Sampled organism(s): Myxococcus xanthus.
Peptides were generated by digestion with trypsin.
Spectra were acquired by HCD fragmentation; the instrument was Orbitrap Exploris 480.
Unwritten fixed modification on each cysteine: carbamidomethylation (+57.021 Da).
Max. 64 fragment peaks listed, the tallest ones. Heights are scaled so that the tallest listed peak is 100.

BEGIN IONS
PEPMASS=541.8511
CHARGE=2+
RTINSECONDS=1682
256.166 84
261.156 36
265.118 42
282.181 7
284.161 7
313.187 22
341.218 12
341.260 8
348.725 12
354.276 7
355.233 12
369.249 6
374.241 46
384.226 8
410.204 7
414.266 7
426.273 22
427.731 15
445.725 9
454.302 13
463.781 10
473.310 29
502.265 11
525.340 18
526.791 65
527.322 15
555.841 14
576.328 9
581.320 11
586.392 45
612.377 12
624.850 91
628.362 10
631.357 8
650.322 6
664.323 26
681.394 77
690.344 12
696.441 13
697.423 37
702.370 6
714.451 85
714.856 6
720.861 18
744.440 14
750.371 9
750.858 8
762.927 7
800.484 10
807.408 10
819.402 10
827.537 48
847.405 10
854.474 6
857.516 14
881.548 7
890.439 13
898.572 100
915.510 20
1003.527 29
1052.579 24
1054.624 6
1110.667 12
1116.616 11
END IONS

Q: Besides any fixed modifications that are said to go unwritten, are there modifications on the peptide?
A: No, there is none to report.

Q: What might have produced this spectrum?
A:
#1 ALAIQLVINK 0.99

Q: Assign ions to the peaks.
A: 898.572 is y(8), 714.451 is y(6), 256.166 is b(3), 827.537 is y(7), 374.241 is y(3), 586.392 is y(5), 697.423 is y(6)-NH3, 261.156 is y(2), 473.310 is y(4), 313.187 is int AIQ, 426.273 is int LAIQ, 454.302 is int IQLV, 355.233 is int IQL, 341.218 is int QLV, 881.548 is y(8)-NH3, 369.249 is b(4)